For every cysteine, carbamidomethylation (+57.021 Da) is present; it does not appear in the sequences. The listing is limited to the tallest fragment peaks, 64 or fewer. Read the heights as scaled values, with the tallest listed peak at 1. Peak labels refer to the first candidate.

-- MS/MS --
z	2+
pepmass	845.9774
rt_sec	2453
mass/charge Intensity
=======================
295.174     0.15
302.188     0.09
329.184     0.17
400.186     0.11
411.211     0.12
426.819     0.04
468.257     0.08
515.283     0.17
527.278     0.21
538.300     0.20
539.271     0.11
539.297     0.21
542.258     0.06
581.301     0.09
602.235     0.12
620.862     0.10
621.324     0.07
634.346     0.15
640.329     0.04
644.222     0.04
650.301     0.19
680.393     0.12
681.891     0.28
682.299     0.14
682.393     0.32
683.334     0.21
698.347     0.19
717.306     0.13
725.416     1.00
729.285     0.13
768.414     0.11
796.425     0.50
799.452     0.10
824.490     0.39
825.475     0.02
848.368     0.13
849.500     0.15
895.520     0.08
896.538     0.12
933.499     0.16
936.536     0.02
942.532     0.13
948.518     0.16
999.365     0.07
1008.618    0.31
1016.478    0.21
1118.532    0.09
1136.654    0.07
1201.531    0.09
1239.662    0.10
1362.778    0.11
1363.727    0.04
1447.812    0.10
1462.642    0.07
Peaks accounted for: y5 = 515.28 | y7 = 725.42 | y8 = 824.49 | y9 = 895.52 | y10 = 1008.62 | y11 = 1136.65 | y13 = 1362.78 | y13^2 = 681.89 | b4 = 329.18 | b7 = 683.33 | b8 = 796.43 | b10-H2O = 948.52 | y13^2 M+1 = 682.39
Top candidate: SAGIPEQIAVPLPEAAK (confidence 90%)
Modified residues: none
Precursor error: +6.0 ppm
Explained intensity: 45%
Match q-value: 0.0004
Protein match: ACT domain-containing protein (CHLRE_01g055453v5, A0A2K3E8D8)
Position in protein: 239-255
Taxon: Chlamydomonas reinhardtii

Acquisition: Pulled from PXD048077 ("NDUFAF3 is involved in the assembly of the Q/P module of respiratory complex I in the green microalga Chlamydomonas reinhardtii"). The specimen is from Chlamydomonas reinhardtii. Sample details: material: purified mitochondria; extract: immunoprecipitation eluate. The protease used was trypsin. Note that the instrument was Q Exactive.